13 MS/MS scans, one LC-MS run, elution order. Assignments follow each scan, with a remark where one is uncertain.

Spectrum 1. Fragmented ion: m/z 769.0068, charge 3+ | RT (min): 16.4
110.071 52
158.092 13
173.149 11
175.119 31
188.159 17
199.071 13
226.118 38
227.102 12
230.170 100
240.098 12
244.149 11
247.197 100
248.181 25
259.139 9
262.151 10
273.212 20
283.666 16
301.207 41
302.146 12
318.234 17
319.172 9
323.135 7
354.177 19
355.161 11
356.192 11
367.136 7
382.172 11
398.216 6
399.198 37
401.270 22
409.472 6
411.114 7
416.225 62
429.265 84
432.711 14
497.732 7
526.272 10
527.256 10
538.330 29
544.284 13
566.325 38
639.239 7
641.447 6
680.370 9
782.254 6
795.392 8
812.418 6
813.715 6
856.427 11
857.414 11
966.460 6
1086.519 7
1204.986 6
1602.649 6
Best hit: [TMT6plex]-AQHNDS[Phospho]EQTQSPQ[Deamidated]QPGSR
Chance of being right: 50%
Not ruled out: [TMT6plex]-AQHNDS[Phospho]EQTQ[Deamidated]SPQQPGSR (30%)
Precursor neutral mass: 2303.999 Da
Interpreted peaks (first sequence):
110.071 52 immonium H
158.092 13 y1-NH3+
173.149 11 ?
175.119 31 y1+
188.159 17 ?
199.071 13 ?
226.118 38 internal QP
227.102 12 internal PQ[Deamidated]
230.170 100 cleaved tag
240.098 12 ?
244.149 11 ?
247.197 100 ?
248.181 25 ?
259.139 9 ?
262.151 10 y2+
273.212 20 a1+
283.666 16 b3++
301.207 41 b1+
302.146 12 y3-NH3+
318.234 17 ?
319.172 9 y3+
323.135 7 ?
354.177 19 ?
355.161 11 internal PQ[Deamidated]Q
356.192 11 ?
367.136 7 internal HND
382.172 11 ?
398.216 6 y4-H2O+
399.198 37 y4-NH3+
401.270 22 a2+
409.472 6 ?
411.114 7 ?
416.225 62 y4+
429.265 84 b2+
432.711 14 b6-H3PO4++
497.732 7 ?
526.272 10 y5-H2O+
527.256 10 y5-NH3+
538.330 29 a3+
544.284 13 y5+
566.325 38 b3+
639.239 7 ?
641.447 6 ?
680.370 9 b4+
782.254 6 ?
795.392 8 b5+
812.418 6 ?
813.715 6 ?
856.427 11 ?
857.414 11 y8+
966.460 6 ?
1086.519 7 y10+
1204.986 6 ?
1602.649 6 ?

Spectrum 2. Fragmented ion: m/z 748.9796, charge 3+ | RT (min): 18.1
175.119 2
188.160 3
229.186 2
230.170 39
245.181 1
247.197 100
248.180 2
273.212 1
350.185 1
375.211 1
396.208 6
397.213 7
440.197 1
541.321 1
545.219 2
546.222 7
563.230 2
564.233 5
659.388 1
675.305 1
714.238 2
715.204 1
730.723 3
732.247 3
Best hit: [TMT6plex]-RES[Phospho]DESGESAPDEGGEGAR as its M+1 isotope
Chance of being right: 40%
Not ruled out: [TMT6plex]-RESDESGES[Phospho]APDEGGEGAR as its M+1 isotope (15%); [TMT6plex]-RESDES[Phospho]GESAPDEGGEGAR as its M+1 isotope (5%)
These differ only in where the modification sits.
Precursor neutral mass: 2243.917 Da (M+1 peak)
Interpreted peaks (first sequence):
175.119 2 y1+
188.160 3 ?
229.186 2 ?
230.170 39 cleaved tag
245.181 1 ?
247.197 100 ?
248.180 2 ?
273.212 1 ?
350.185 1 b4-H3PO4++
375.211 1 ?
396.208 6 ?
397.213 7 ?
440.197 1 ?
541.321 1 ?
545.219 2 ?
546.222 7 ?
563.230 2 ?
564.233 5 ?
659.388 1 ?
675.305 1 y7+
714.238 2 ?
715.204 1 ?
730.723 3 ?
732.247 3 ?

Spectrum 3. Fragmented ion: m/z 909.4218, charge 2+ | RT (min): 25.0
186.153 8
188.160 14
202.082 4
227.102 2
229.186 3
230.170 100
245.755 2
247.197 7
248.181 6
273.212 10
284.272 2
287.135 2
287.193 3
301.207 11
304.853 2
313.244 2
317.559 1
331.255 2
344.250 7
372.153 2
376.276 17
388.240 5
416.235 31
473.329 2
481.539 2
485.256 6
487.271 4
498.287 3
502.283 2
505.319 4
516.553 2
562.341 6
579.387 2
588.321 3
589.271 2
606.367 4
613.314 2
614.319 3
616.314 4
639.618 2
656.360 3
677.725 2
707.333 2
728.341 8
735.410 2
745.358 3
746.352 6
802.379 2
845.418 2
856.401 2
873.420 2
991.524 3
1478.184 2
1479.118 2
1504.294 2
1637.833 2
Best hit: [TMT6plex]-ADS[Phospho]QDAGQETEK[TMT6plex] as its M+1 isotope
Chance of being right: 99%
Bonds covered: 7 of 11; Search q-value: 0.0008; Precursor neutral mass: 1816.829 Da (M+1 peak); Order not shown by the fragments: S3-D5, A6-Q8
Interpreted peaks:
186.153 8 ?
188.160 14 ?
202.082 4 ?
227.102 2 ?
229.186 3 ?
230.170 100 cleaved tag
245.755 2 ?
247.197 7 ?
248.181 6 ?
273.212 10 a1+
284.272 2 ?
287.135 2 ?
287.193 3 ?
301.207 11 b1+
304.853 2 ?
313.244 2 ?
317.559 1 ?
331.255 2 ?
344.250 7 ?
372.153 2 internal QDAG
376.276 17 y1+
388.240 5 a2+
416.235 31 b2+
473.329 2 ?
481.539 2 ?
485.256 6 b3-H3PO4+
487.271 4 ?
498.287 3 ?
502.283 2 ?
505.319 4 y2+
516.553 2 ?
562.341 6 ?
579.387 2 ?
588.321 3 ?
589.271 2 ?
606.367 4 y3+
613.314 2 b4-H3PO4+
614.319 3 b4-H3PO4+ isotope
616.314 4 ?
639.618 2 ?
656.360 3 ?
677.725 2 ?
707.333 2 ?
728.341 8 b5-H3PO4+
735.410 2 y4+
745.358 3 ?
746.352 6 ?
802.379 2 ?
845.418 2 ?
856.401 2 b7-H3PO4+
873.420 2 ?
991.524 3 y7+
1478.184 2 ?
1479.118 2 ?
1504.294 2 ?
1637.833 2 ?

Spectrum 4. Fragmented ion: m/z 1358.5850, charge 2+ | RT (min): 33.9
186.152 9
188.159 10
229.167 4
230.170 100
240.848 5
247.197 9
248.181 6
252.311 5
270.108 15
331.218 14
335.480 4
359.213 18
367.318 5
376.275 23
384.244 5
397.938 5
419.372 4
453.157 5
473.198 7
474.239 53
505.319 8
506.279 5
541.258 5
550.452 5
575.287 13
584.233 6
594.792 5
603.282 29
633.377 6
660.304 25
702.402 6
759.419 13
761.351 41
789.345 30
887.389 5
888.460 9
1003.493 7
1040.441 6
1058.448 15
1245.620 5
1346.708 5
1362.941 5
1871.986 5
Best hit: [TMT6plex]-EDEGEPGDEGQLEDEGS[Phospho]QEK[TMT6plex] as its M+1 isotope
Chance of being right: 99%
Bonds covered: 9 of 19; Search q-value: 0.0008; Precursor neutral mass: 2715.155 Da (M+1 peak); Order not shown by the fragments: P6-D8, E9-S17
Interpreted peaks:
186.152 9 ?
188.159 10 ?
229.167 4 ?
230.170 100 cleaved tag
240.848 5 ?
247.197 9 ?
248.181 6 ?
252.311 5 ?
270.108 15 internal PGD
331.218 14 a1+
335.480 4 ?
359.213 18 b1+
367.318 5 ?
376.275 23 y1+
384.244 5 ?
397.938 5 ?
419.372 4 ?
453.157 5 ?
473.198 7 ?
474.239 53 b2+
505.319 8 y2+
506.279 5 ?
541.258 5 ?
550.452 5 ?
575.287 13 a3+
584.233 6 internal PGDEGQ
594.792 5 ?
603.282 29 b3+
633.377 6 y3+
660.304 25 b4+
702.402 6 y4-H3PO4+
759.419 13 y5-H3PO4+
761.351 41 a5+
789.345 30 b5+
887.389 5 ?
888.460 9 y6-H3PO4+
1003.493 7 y7-H3PO4+
1040.441 6 b8-H2O+
1058.448 15 b8+
1245.620 5 y9-H3PO4+
1346.708 5 ?
1362.941 5 ?
1871.986 5 ?

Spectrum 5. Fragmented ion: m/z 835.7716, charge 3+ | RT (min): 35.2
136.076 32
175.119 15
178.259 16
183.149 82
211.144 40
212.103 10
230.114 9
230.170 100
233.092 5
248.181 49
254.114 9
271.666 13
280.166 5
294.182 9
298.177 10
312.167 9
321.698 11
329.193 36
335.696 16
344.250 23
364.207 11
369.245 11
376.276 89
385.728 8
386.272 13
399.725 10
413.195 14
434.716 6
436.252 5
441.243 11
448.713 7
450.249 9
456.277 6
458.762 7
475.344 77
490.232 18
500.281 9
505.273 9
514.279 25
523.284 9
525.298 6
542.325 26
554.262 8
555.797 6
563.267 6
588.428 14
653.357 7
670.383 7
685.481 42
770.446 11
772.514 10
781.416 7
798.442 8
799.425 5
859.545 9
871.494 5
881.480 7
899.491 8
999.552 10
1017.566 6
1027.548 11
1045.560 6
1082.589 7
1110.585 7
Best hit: [TMT6plex]-RSS[Phospho]QGATQM[Oxidation]PLYSSPIVK[TMT6plex] as its M+1 isotope
Chance of being right: 85%
Not ruled out: [TMT6plex]-RS[Phospho]SQGATQM[Oxidation]PLYSSPIVK[TMT6plex] as its M+1 isotope (10%)
These differ only in where the modification sits.
Bonds covered: 10 of 17; Precursor neutral mass: 2504.293 Da (M+1 peak); Order not shown by the fragments: S2-G5, T7-Q8, M9-Y12
Interpreted peaks (first sequence):
136.076 32 immonium Y
175.119 15 ?
178.259 16 ?
183.149 82 internal PL-CO
211.144 40 internal PL
212.103 10 internal TQ-H2O
230.114 9 internal TQ
230.170 100 cleaved tag
233.092 5 ?
248.181 49 ?
254.114 9 ?
271.666 13 b3-H3PO4++
280.166 5 internal SPI-H2O
294.182 9 ?
298.177 10 internal SPI
312.167 9 ?
321.698 11 ?
329.193 36 ?
335.696 16 b4-H3PO4++
344.250 23 ?
364.207 11 b5-H3PO4++
369.245 11 ?
376.276 89 y1+
385.728 8 ?
386.272 13 b1+
399.725 10 b6-H3PO4++
413.195 14 b5++
434.716 6 ?
436.252 5 ?
441.243 11 ?
448.713 7 b6++
450.249 9 b7-H3PO4++
456.277 6 b2-NH3+
458.762 7 ?
475.344 77 y2+
490.232 18 b7-H2O++
500.281 9 ?
505.273 9 ?
514.279 25 b8-H3PO4++
523.284 9 ?
525.298 6 ?
542.325 26 b3-H3PO4+
554.262 8 b8-H2O++
555.797 6 ?
563.267 6 b8++
588.428 14 y3+
653.357 7 ?
670.383 7 b4-H3PO4+
685.481 42 y4+
770.446 11 ?
772.514 10 y5+
781.416 7 ?
798.442 8 b6-H3PO4+
799.425 5 ?
859.545 9 y6+
871.494 5 ?
881.480 7 ?
899.491 8 b7-H3PO4+
999.552 10 ?
1017.566 6 ?
1027.548 11 b8-H3PO4+
1045.560 6 ?
1082.589 7 ?
1110.585 7 ?

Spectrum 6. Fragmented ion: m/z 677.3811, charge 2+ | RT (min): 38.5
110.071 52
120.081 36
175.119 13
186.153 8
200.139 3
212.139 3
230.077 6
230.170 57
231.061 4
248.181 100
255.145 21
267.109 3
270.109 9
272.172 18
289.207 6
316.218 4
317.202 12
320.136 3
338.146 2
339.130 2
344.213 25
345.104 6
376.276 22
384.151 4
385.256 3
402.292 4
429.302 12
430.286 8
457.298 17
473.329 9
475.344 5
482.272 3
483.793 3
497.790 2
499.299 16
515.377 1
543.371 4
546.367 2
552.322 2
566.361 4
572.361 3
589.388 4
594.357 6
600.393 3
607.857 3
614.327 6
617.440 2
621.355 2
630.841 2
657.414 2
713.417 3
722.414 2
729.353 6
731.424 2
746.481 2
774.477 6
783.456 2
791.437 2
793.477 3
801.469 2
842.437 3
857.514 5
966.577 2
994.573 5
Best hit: [TMT6plex]-SLLGGGS[Phospho]PK[TMT6plex]
Chance of being right: 90%
Bonds covered: 7 of 8; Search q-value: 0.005; Precursor neutral mass: 1352.748 Da; Order not shown by the fragments: G6-S7
Interpreted peaks:
110.071 52 ?
120.081 36 ?
175.119 13 ?
186.153 8 ?
200.139 3 ?
212.139 3 ?
230.077 6 ?
230.170 57 cleaved tag
231.061 4 ?
248.181 100 ?
255.145 21 ?
267.109 3 ?
270.109 9 ?
272.172 18 ?
289.207 6 a1+
316.218 4 ?
317.202 12 b1+
320.136 3 ?
338.146 2 ?
339.130 2 ?
344.213 25 ?
345.104 6 ?
376.276 22 y1+
384.151 4 ?
385.256 3 ?
402.292 4 a2+
429.302 12 ?
430.286 8 b2+
457.298 17 ?
473.329 9 y2+
475.344 5 ?
482.272 3 ?
483.793 3 ?
497.790 2 ?
499.299 16 ?
515.377 1 a3+
543.371 4 b3+
546.367 2 ?
552.322 2 ?
566.361 4 ?
572.361 3 ?
589.388 4 ?
594.357 6 ?
600.393 3 b4+
607.857 3 ?
614.327 6 ?
617.440 2 ?
621.355 2 ?
630.841 2 ?
657.414 2 b5+
713.417 3 y6-H3PO4+
722.414 2 ?
729.353 6 ?
731.424 2 ?
746.481 2 ?
774.477 6 ?
783.456 2 b7-H3PO4+
791.437 2 ?
793.477 3 ?
801.469 2 ?
842.437 3 ?
857.514 5 ?
966.577 2 ?
994.573 5 ?

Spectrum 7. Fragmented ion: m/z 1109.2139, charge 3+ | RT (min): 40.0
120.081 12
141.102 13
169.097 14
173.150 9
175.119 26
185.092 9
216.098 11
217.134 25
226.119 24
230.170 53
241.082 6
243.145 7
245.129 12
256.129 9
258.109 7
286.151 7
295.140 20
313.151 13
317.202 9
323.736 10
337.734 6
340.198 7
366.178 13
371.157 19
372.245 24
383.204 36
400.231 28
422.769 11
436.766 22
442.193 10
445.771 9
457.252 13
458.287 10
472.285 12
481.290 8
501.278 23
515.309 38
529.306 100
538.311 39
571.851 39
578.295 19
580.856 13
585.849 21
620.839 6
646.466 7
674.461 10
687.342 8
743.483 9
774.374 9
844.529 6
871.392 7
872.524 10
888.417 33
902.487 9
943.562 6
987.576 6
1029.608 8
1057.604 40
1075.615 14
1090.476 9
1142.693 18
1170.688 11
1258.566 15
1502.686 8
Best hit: [TMT6plex]-SK[TMT6plex]S[Phospho]EANLIPSQEPFPASDNSGETPQR as its M+1 isotope
Chance of being right: 99%
Bonds covered: 12 of 25; Precursor neutral mass: 3324.620 Da (M+1 peak); Order not shown by the fragments: S3-N6, L7-E12, P13-F14, P15-A16, S17-D18, G21-E22, P24-Q25
Interpreted peaks:
120.081 12 immonium F
141.102 13 internal PA-CO
169.097 14 internal PA
173.150 9 ?
175.119 26 y1+
185.092 9 internal PS
216.098 11 internal SQ
217.134 25 internal PF-CO
226.119 24 internal PQ
230.170 53 cleaved tag
241.082 6 ?
243.145 7 ?
245.129 12 internal PF
256.129 9 internal PAS
258.109 7 internal QE
286.151 7 y2-NH3+
295.140 20 internal PSQ-H2O
313.151 13 internal PSQ
317.202 9 b1+
323.736 10 ?
337.734 6 b2++
340.198 7 ?
366.178 13 ?
371.157 19 internal PASD
372.245 24 b3-H3PO4++
383.204 36 y3-NH3+
400.231 28 y3+
422.769 11 ?
436.766 22 b4-H3PO4++
442.193 10 internal PSQE
445.771 9 ?
457.252 13 ?
458.287 10 ?
472.285 12 b5-H3PO4++
481.290 8 ?
501.278 23 y4+
515.309 38 ?
529.306 100 b6-H3PO4++
538.311 39 ?
571.851 39 ?
578.295 19 b6++
580.856 13 ?
585.849 21 b7-H3PO4++
620.839 6 ?
646.466 7 a2+
674.461 10 b2+
687.342 8 y6+
743.483 9 b3-H3PO4+
774.374 9 y7+
844.529 6 ?
871.392 7 y8-NH3+
872.524 10 b4-H3PO4+
888.417 33 y8+
902.487 9 ?
943.562 6 b5-H3PO4+
987.576 6 ?
1029.608 8 ?
1057.604 40 b6-H3PO4+
1075.615 14 ?
1090.476 9 y10+
1142.693 18 ?
1170.688 11 b7-H3PO4+
1258.566 15 y12+
1502.686 8 y14+

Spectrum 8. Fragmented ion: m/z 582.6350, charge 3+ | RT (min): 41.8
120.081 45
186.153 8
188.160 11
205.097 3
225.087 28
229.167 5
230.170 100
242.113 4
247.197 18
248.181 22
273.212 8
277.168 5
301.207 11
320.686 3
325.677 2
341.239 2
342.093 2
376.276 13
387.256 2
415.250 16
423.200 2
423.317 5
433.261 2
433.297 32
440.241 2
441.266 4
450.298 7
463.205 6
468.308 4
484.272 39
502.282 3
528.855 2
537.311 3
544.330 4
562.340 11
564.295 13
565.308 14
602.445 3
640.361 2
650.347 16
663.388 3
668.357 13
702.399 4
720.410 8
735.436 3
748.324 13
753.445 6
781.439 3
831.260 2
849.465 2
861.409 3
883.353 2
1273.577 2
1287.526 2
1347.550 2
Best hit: [TMT6plex]-ANS[Phospho]PSLFGTEGK[TMT6plex]
Chance of being right: 90%
Not ruled out: [TMT6plex]-ANSPS[Phospho]LFGTEGK[TMT6plex] (5%)
These differ only in where the modification sits.
Bonds covered: 7 of 11; Precursor neutral mass: 1744.883 Da; Order not shown by the fragments: S3-F7
Interpreted peaks (first sequence):
120.081 45 immonium F
186.153 8 ?
188.160 11 ?
205.097 3 internal FG
225.087 28 ?
229.167 5 ?
230.170 100 cleaved tag
242.113 4 ?
247.197 18 ?
248.181 22 ?
273.212 8 a1+
277.168 5 ?
301.207 11 b1+
320.686 3 ?
325.677 2 ?
341.239 2 ?
342.093 2 ?
376.276 13 y1+
387.256 2 a2+
415.250 16 b2+
423.200 2 ?
423.317 5 ?
433.261 2 ?
433.297 32 y2+
440.241 2 ?
441.266 4 ?
450.298 7 ?
463.205 6 ?
468.308 4 ?
484.272 39 b3-H3PO4+
502.282 3 ?
528.855 2 ?
537.311 3 ?
544.330 4 y3-H2O+
562.340 11 y3+
564.295 13 ?
565.308 14 ?
602.445 3 ?
640.361 2 ?
650.347 16 ?
663.388 3 y4+
668.357 13 b5-H3PO4+
702.399 4 y5-H2O+
720.410 8 y5+
735.436 3 ?
748.324 13 b5-H2O+
753.445 6 ?
781.439 3 b6-H3PO4+
831.260 2 ?
849.465 2 y6-H2O+
861.409 3 b6-H2O+
883.353 2 ?
1273.577 2 ?
1287.526 2 ?
1347.550 2 ?

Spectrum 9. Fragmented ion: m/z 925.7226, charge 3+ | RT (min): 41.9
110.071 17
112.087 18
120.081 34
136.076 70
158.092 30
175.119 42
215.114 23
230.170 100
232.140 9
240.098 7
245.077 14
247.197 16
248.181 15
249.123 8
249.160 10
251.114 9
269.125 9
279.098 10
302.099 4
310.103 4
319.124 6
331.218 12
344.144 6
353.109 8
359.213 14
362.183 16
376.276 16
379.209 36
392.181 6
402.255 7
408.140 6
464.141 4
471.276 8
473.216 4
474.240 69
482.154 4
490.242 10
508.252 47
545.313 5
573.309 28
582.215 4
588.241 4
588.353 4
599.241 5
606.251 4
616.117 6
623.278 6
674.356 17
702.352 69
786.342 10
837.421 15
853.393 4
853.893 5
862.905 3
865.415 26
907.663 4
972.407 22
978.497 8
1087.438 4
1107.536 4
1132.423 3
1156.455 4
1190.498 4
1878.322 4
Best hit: [TMT6plex]-EN[Deamidated]VEY[Phospho]IEREESDGEYDEFGR
Chance of being right: 90%
Bonds covered: 12 of 19; Precursor neutral mass: 2774.146 Da; Order not shown by the fragments: Y5-S11, G13-E14
Interpreted peaks:
110.071 17 ?
112.087 18 immonium R-NH3
120.081 34 immonium F
136.076 70 immonium Y
158.092 30 y1-NH3+
175.119 42 y1+
215.114 23 y2-NH3+
230.170 100 cleaved tag
232.140 9 y2+
240.098 7 ?
245.077 14 internal DE
247.197 16 ?
248.181 15 ?
249.123 8 ?
249.160 10 ?
251.114 9 ?
269.125 9 ?
279.098 10 internal YD
302.099 4 internal DGE
310.103 4 ?
319.124 6 ?
331.218 12 a1+
344.144 6 internal N[Deamidated]VE
353.109 8 ?
359.213 14 b1+
362.183 16 y3-NH3+
376.276 16 ?
379.209 36 y3+
392.181 6 ?
402.255 7 ?
408.140 6 internal EYD
464.141 4 ?
471.276 8 ?
473.216 4 ?
474.240 69 b2+
482.154 4 ?
490.242 10 y4-H2O+
508.252 47 y4+
545.313 5 a3+
573.309 28 b3+
582.215 4 ?
588.241 4 ?
588.353 4 ?
599.241 5 ?
606.251 4 y5-NH3+
616.117 6 ?
623.278 6 y5+
674.356 17 a4+
702.352 69 b4+
786.342 10 y6+
837.421 15 ?
853.393 4 ?
853.893 5 ?
862.905 3 ?
865.415 26 ?
907.663 4 ?
972.407 22 y8+
978.497 8 ?
1087.438 4 y9+
1107.536 4 ?
1132.423 3 ?
1156.455 4 y10-H2O+
1190.498 4 ?
1878.322 4 ?

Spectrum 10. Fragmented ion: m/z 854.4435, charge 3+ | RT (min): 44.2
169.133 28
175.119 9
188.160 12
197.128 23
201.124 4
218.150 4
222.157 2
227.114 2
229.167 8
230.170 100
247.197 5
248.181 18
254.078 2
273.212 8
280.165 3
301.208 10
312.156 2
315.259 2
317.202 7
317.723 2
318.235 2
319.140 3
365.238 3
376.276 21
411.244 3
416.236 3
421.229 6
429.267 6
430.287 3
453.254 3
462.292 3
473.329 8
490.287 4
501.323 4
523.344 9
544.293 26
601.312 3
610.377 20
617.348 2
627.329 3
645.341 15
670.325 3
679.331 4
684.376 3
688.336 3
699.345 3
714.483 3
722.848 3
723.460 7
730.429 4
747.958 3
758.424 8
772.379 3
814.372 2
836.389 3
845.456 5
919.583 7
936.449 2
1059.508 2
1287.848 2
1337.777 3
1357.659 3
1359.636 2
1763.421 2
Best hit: [TMT6plex]-AQDTISRGS[Phospho]DDSVPVISFK[TMT6plex] as its M+1 isotope
Chance of being right: 75%
Not ruled out: [TMT6plex]-AQDTISRGSDDS[Phospho]VPVISFK[TMT6plex] as its M+1 isotope (20%)
These differ only in where the modification sits.
Precursor neutral mass: 2560.309 Da (M+1 peak)
Interpreted peaks (first sequence):
169.133 28 ?
175.119 9 ?
188.160 12 ?
197.128 23 ?
201.124 4 ?
218.150 4 ?
222.157 2 ?
227.114 2 ?
229.167 8 ?
230.170 100 cleaved tag
247.197 5 ?
248.181 18 ?
254.078 2 ?
273.212 8 a1+
280.165 3 ?
301.208 10 b1+
312.156 2 ?
315.259 2 ?
317.202 7 ?
317.723 2 ?
318.235 2 ?
319.140 3 ?
365.238 3 ?
376.276 21 y1+
411.244 3 ?
416.236 3 ?
421.229 6 ?
429.267 6 b2+
430.287 3 ?
453.254 3 ?
462.292 3 ?
473.329 8 ?
490.287 4 ?
501.323 4 ?
523.344 9 y2+
544.293 26 b3+
601.312 3 ?
610.377 20 y3+
617.348 2 a4+
627.329 3 b4-H2O+
645.341 15 b4+
670.325 3 ?
679.331 4 b11-H3PO4++
684.376 3 ?
688.336 3 ?
699.345 3 ?
714.483 3 ?
722.848 3 b12-H3PO4++
723.460 7 y4+
730.429 4 a5+
747.958 3 ?
758.424 8 b5+
772.379 3 b13-H3PO4++
814.372 2 ?
836.389 3 ?
845.456 5 b6+
919.583 7 y6+
936.449 2 ?
1059.508 2 ?
1287.848 2 ?
1337.777 3 ?
1357.659 3 b11-H3PO4+
1359.636 2 ?
1763.421 2 ?

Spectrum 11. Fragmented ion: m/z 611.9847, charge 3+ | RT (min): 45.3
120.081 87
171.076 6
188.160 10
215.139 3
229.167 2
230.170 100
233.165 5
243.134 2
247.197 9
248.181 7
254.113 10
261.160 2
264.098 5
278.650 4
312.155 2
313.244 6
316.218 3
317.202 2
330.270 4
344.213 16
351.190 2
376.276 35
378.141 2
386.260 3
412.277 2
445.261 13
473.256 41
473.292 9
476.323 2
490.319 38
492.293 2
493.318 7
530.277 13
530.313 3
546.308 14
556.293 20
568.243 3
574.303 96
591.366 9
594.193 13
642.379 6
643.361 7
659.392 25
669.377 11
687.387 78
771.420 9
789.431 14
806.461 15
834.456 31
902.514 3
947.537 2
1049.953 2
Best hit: [TMT6plex]-NETLFLES[Phospho]TNK[TMT6plex]
Chance of being right: 99%
Bonds covered: 9 of 10; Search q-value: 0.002; Precursor neutral mass: 1832.932 Da; Order not shown by the fragments: E7-S8
Interpreted peaks:
120.081 87 immonium F
171.076 6 ?
188.160 10 ?
215.139 3 internal TL
229.167 2 ?
230.170 100 cleaved tag
233.165 5 internal LF-CO
243.134 2 internal LE
247.197 9 ?
248.181 7 ?
254.113 10 ?
261.160 2 internal LF
264.098 5 ?
278.650 4 ?
312.155 2 ?
313.244 6 ?
316.218 3 a1+
317.202 2 ?
330.270 4 ?
344.213 16 b1+
351.190 2 ?
376.276 35 y1+
378.141 2 ?
386.260 3 ?
412.277 2 ?
445.261 13 a2+
473.256 41 b2+
473.292 9 y2-NH3+
476.323 2 ?
490.319 38 y2+
492.293 2 ?
493.318 7 ?
530.277 13 ?
530.313 3 ?
546.308 14 a3+
556.293 20 b3-H2O+
568.243 3 ?
574.303 96 b3+
591.366 9 y3+
594.193 13 ?
642.379 6 ?
643.361 7 ?
659.392 25 a4+
669.377 11 b4-H2O+
687.387 78 b4+
771.420 9 ?
789.431 14 y5-H3PO4+
806.461 15 a5+
834.456 31 b5+
902.514 3 y6-H3PO4+
947.537 2 b6+
1049.953 2 ?

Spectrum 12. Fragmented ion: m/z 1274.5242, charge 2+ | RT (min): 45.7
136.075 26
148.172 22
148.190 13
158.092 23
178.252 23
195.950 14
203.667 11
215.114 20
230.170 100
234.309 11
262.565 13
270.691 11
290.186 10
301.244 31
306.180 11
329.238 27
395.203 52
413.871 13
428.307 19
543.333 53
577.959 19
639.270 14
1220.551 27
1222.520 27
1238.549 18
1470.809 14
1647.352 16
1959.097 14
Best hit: [TMT6plex]-VVDYS[Phospho]QFQESDDADEDYGR as its M+1 isotope
Chance of being right: 45%
Not ruled out: [TMT6plex]-VVDYSQFQES[Phospho]DDADEDYGR as its M+1 isotope (30%); [TMT6plex]-VVDY[Phospho]SQFQESDDADEDYGR as its M+1 isotope (15%)
These differ only in where the modification sits.
Precursor neutral mass: 2547.034 Da (M+1 peak)
Interpreted peaks (first sequence):
136.075 26 immonium Y
148.172 22 ?
148.190 13 ?
158.092 23 y1-NH3+
178.252 23 ?
195.950 14 ?
203.667 11 ?
215.114 20 y2-NH3+
230.170 100 cleaved tag
234.309 11 ?
262.565 13 ?
270.691 11 ?
290.186 10 ?
301.244 31 a1+
306.180 11 ?
329.238 27 b1+
395.203 52 y3+
413.871 13 ?
428.307 19 b2+
543.333 53 b3+
577.959 19 ?
639.270 14 y5+
1220.551 27 ?
1222.520 27 ?
1238.549 18 ?
1470.809 14 ?
1647.352 16 ?
1959.097 14 ?

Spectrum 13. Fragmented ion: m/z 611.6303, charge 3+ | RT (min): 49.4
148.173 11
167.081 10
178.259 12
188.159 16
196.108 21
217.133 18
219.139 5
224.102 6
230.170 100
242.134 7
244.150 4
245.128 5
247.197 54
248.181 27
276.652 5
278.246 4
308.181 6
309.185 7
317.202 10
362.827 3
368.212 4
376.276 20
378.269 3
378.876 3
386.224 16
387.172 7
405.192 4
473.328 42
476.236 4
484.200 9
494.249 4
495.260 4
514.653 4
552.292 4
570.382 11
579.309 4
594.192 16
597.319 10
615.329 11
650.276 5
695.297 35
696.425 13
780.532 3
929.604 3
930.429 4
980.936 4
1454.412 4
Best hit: [TMT6plex]-SS[Phospho]PNPFVGS[Phospho]PPK[TMT6plex] as its M+1 isotope
Chance of being right: 90%
Bonds covered: 6 of 11; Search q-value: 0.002; Precursor neutral mass: 1831.869 Da (M+1 peak); Order not shown by the fragments: P3-N4, P5-S9
Interpreted peaks:
148.173 11 ?
167.081 10 ?
178.259 12 ?
188.159 16 ?
196.108 21 ?
217.133 18 ?
219.139 5 ?
224.102 6 ?
230.170 100 cleaved tag
242.134 7 ?
244.150 4 ?
245.128 5 ?
247.197 54 ?
248.181 27 ?
276.652 5 ?
278.246 4 ?
308.181 6 ?
309.185 7 ?
317.202 10 b1+
362.827 3 ?
368.212 4 ?
376.276 20 y1+
378.269 3 ?
378.876 3 ?
386.224 16 b2-H3PO4+
387.172 7 ?
405.192 4 ?
473.328 42 y2+
476.236 4 ?
484.200 9 b2+
494.249 4 ?
495.260 4 ?
514.653 4 ?
552.292 4 ?
570.382 11 y3+
579.309 4 ?
594.192 16 ?
597.319 10 b4-H3PO4+
615.329 11 ?
650.276 5 ?
695.297 35 b4+
696.425 13 y5-H3PO4+
780.532 3 ?
929.604 3 ?
930.429 4 ?
980.936 4 ?
1454.412 4 ?

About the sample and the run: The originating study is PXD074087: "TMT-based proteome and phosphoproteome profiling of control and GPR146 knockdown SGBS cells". Sample origin: Homo sapiens. The study asks how the orphan receptor GPR146 shapes protein abundance and phosphorylation signalling in human SGBS preadipocytes. Control and GPR146 knockdown cells (three replicates each) were multiplexed with TMT6plex and analysed as total proteome input and as TiO2-enriched phosphopeptides, each fractionated by high-pH reversed phase. Cleavage enzyme: trypsin. The peptide ions were fragmented by HCD; the mass spectrometer was Orbitrap Fusion Lumos.